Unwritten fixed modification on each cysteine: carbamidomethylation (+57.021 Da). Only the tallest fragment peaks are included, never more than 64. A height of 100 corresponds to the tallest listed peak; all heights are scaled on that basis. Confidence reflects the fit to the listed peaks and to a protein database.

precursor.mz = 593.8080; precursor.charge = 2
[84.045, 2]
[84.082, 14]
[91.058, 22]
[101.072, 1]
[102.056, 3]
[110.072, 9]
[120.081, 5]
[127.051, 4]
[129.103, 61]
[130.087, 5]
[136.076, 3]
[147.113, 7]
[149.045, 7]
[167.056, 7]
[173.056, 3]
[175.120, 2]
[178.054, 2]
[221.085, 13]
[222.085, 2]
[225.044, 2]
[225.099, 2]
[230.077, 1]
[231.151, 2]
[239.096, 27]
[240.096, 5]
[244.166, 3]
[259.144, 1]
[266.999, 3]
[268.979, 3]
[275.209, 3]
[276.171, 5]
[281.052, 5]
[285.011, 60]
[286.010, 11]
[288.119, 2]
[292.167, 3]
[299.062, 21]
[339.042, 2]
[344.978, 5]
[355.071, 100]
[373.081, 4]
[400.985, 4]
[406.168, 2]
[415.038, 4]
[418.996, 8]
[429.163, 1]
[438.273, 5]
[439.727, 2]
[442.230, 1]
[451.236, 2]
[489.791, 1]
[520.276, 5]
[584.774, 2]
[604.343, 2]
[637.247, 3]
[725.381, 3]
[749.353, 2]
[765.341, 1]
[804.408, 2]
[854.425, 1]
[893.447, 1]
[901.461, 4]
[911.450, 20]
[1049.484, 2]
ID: FKGETADYKK
How sure: very likely
Chemical formula: C54H83N13O17; Theoretical neutral mass: 1185.6030 Da; Mass error: -1.3 ppm; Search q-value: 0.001; Source protein: Transcription elongation factor (FUG_LOCUS258000, A0A2H3FT26); Residues whose order the peaks leave open: T5-D7
Peak annotations:
[84.045, 2] <imm(E-H2O)>
[84.082, 14] <imm(K-NH3)>
[91.058, 22] <none>
[101.072, 1] <none>
[102.056, 3] <imm(E)>
[110.072, 9] <none>
[120.081, 5] <imm(F)>
[127.051, 4] <none>
[129.103, 61] <y1-H2O+>
[130.087, 5] <y1-NH3+>
[136.076, 3] <imm(Y)>
[147.113, 7] <y1+>
[149.045, 7] <none>
[167.056, 7] <none>
[173.056, 3] <none>
[175.120, 2] <none>
[178.054, 2] <none>
[221.085, 13] <none>
[222.085, 2] <none>
[225.044, 2] <none>
[225.099, 2] <none>
[230.077, 1] <none>
[231.151, 2] <none>
[239.096, 27] <none>
[240.096, 5] <none>
[244.166, 3] <none>
[259.144, 1] <b2-NH3+>
[266.999, 3] <none>
[268.979, 3] <none>
[275.209, 3] <y2+>
[276.171, 5] <b2+>
[281.052, 5] <none>
[285.011, 60] <none>
[286.010, 11] <none>
[288.119, 2] <none>
[292.167, 3] <none>
[299.062, 21] <none>
[339.042, 2] <none>
[344.978, 5] <none>
[355.071, 100] <none>
[373.081, 4] <none>
[400.985, 4] <none>
[406.168, 2] <none>
[415.038, 4] <none>
[418.996, 8] <none>
[429.163, 1] <none>
[438.273, 5] <y3+>
[439.727, 2] <none>
[442.230, 1] <none>
[451.236, 2] <none>
[489.791, 1] <none>
[520.276, 5] <y9++>
[584.774, 2] <none>
[604.343, 2] <none>
[637.247, 3] <none>
[725.381, 3] <y6+>
[749.353, 2] <b7+>
[765.341, 1] <none>
[804.408, 2] <none>
[854.425, 1] <y7+>
[893.447, 1] <y8-H2O+>
[901.461, 4] <none>
[911.450, 20] <y8+>
[1049.484, 2] <none>

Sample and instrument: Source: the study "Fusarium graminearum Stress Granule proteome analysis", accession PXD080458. The sample derives from Fusarium graminearum. The sample: extract: stress granule-enriched fraction. For digestion, trypsin was used. MS/MS acquired on Q Exactive.